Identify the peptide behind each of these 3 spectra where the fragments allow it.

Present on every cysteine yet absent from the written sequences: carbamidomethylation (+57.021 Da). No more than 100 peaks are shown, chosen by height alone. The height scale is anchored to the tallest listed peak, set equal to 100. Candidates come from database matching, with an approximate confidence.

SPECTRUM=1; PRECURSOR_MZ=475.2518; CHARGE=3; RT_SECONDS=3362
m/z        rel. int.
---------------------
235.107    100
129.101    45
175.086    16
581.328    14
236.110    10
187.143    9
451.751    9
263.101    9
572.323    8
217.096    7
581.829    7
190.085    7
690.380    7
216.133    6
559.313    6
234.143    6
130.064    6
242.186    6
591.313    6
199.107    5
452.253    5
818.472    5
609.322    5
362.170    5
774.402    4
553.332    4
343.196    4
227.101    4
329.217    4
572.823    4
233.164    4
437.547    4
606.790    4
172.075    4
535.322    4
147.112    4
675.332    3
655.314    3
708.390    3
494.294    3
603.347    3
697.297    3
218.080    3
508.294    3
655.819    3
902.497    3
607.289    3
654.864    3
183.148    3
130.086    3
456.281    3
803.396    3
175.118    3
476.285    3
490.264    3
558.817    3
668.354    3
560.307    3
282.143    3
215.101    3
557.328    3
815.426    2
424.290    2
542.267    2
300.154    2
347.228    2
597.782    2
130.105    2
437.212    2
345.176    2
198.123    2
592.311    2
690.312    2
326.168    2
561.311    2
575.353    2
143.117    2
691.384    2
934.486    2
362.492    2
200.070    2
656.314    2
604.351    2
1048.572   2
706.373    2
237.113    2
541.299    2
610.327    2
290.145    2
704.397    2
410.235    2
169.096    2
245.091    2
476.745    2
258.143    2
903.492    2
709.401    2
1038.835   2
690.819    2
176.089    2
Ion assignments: 235.11 a2, 129.10 y1-H2O, 581.33 y10++, 236.11 a2 13C, 263.10 b2, 572.32 y10-H2O++, 581.83 y10++ 13C, 690.38 y6-H2O, 216.13 y2-H2O, 234.14 y2, 242.19 internal LK, 591.31 y5-H2O, 818.47 y7-H2O, 609.32 y5, 362.17 internal VDF, 343.20 internal KVD, 329.22 y3-H2O, 572.82 y10-H2O++ 13C, 147.11 y1, 708.39 y6, 494.29 y4, 508.29 y9-NH3++, 654.86 y11++, 130.09 y1-NH3, 456.28 internal LKVD, 476.29 y4-H2O, 490.26 internal KVDF, 215.10 internal VD, 815.43 b7, 424.29 internal T(-h2o)LKV, 347.23 y3, 130.11 y1-H2O 13C, 592.31 y5-H2O 13C, 326.17 internal ET(-h2o)L, 691.38 y6-H2O 13C, 237.11 a2 13C2, 610.33 y5 13C, 410.24 y7-NH3++, 245.09 b2-H2O
Best candidate: DFET(-h2o)LKVDFLSK
Chance of being right: 35%
Could also be: DFETLKVD(-h2o)FLSK (prob. 30%); DFE(-h2o)TLKVDFLSK (prob. 15%); something else (prob. 20%)

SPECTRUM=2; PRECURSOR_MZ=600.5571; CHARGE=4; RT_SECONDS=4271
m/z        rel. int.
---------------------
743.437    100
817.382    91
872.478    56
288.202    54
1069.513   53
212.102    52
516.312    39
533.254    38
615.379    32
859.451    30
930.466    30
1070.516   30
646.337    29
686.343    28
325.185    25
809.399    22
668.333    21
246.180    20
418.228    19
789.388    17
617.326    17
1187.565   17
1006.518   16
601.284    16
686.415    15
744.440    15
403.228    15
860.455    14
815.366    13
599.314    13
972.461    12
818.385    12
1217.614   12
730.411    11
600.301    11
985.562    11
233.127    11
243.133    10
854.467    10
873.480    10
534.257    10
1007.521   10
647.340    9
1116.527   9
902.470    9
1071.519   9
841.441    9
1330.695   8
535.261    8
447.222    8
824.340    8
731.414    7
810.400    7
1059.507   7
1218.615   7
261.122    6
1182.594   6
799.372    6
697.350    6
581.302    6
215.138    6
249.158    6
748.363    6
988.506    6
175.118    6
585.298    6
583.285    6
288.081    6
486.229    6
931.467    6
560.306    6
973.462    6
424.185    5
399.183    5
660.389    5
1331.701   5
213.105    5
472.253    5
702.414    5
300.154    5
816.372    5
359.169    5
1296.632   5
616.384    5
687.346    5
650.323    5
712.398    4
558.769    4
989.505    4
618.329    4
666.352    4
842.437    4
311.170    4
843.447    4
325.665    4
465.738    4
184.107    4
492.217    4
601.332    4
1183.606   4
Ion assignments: 1069.51 y9, 533.25 y5, 859.45 b7, 1070.52 y9 13C, 646.34 y6, 325.19 internal PNL, 809.40 y7, 246.18 y2, 418.23 y4, 617.33 b5, 1006.52 b8, 860.46 b7 13C, 972.46 y8, 1217.61 b10, 730.41 b6, 534.26 y5 13C, 1007.52 b8 13C, 647.34 y6 13C, 1071.52 y9 13C2, 841.44 b7-H2O, 1330.70 b11, 447.22 b3, 731.41 b6 13C, 810.40 y7 13C, 1218.62 b10 13C, 1182.59 y10, 697.35 y12++, 748.36 internal PNLPYY, 988.51 b8-H2O, 585.30 internal PNLPY, 583.29 y10-NH3++, 288.08 internal DGD, 560.31 b4, 973.46 y8 13C, 424.19 internal PYY, 1331.70 b11 13C, 472.25 internal FPNL, 702.41 a6, 300.15 internal ELG, 359.17 internal FPN, 1296.63 y11, 712.40 b6-H2O, 989.51 b8-H2O 13C, 618.33 b5 13C, 1183.61 y10 13C
Best candidate: (ac)-KFELGLEFPNLPYYIDGDVK
Chance of being right: 65%
Could also be: K(ac)FELGLEFPNLPYYIDGDVK (prob. 15%); something else (prob. 20%)

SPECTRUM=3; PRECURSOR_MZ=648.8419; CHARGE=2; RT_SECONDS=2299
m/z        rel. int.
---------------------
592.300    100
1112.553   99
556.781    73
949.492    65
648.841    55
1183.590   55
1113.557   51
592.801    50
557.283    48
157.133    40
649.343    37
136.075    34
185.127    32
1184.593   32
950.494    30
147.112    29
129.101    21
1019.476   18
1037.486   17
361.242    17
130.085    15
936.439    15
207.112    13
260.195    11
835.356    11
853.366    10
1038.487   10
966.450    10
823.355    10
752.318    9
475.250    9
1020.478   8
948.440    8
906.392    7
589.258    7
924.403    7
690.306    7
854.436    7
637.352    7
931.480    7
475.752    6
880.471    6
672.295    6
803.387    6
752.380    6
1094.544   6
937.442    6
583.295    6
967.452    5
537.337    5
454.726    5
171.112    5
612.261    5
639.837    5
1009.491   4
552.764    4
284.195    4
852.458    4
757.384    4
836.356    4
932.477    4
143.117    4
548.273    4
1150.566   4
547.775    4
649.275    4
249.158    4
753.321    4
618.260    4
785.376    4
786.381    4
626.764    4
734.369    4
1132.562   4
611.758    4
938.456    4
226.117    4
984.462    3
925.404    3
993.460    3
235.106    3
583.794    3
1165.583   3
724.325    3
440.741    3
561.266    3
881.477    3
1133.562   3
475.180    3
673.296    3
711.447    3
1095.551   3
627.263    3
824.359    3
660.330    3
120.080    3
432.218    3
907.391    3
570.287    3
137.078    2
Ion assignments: 592.30 y10++, 1112.55 y9, 556.78 y9++, 949.49 y8, 648.84 parent++, 1183.59 y10, 1113.56 y9 13C, 592.80 y10++ 13C, 557.28 y9++ 13C, 157.13 a2, 649.34 parent++ 13C, 136.08 imm Y, 185.13 b2, 1184.59 y10 13C, 950.49 y8 13C, 147.11 y1, 129.10 y1-H2O, 1019.48 b9-H2O, 1037.49 b9, 361.24 y3, 130.09 y1-NH3, 936.44 b8, 207.11 internal AY-CO, 260.20 y2, 1038.49 b9 13C, 475.25 y8++, 1020.48 b9-H2O 13C, 637.35 y5, 931.48 y8-H2O, 475.75 y8++ 13C, 880.47 y7, 752.38 y6, 1094.54 y9-H2O, 937.44 b8 13C, 583.30 y10-H2O++, 639.84 parent-H2O++, 1009.49 a9, 932.48 y8-H2O 13C, 548.27 y9-NH3++, 1150.57 b10, 547.78 y9-H2O++, 734.37 y6-H2O, 1132.56 b10-H2O, 235.11 internal AY, 583.79 y10-H2O++ 13C, 1165.58 y10-H2O, 440.74 y7++, 881.48 y7 13C, 1133.56 b10-H2O 13C, 1095.55 y9-H2O 13C, 660.33 b6, 120.08 imm F, 137.08 imm Y 13C
Best candidate: IAYS(-h2o)KDFETLK
Chance of being right: 90%
Modifications: dehydration on S4 | Order not fixed by the main ion series: F7-E8

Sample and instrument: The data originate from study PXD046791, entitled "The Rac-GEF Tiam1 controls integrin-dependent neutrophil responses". Organism(s): Mus musculus. GST-Rac1-G15A pull-down on glutathione beads from fMLP-treated neutrophils; short SDS-PAGE, in-gel trypsin digestion, high-pH reversed-phase fractionation into four fractions (Oasis HLB tips); nanoLC-MS/MS on Orbitrap with FAIMS-Pro. Digestion of the proteins employed trypsin. How were the spectra acquired? On Orbitrap Fusion Lumos, using HCD.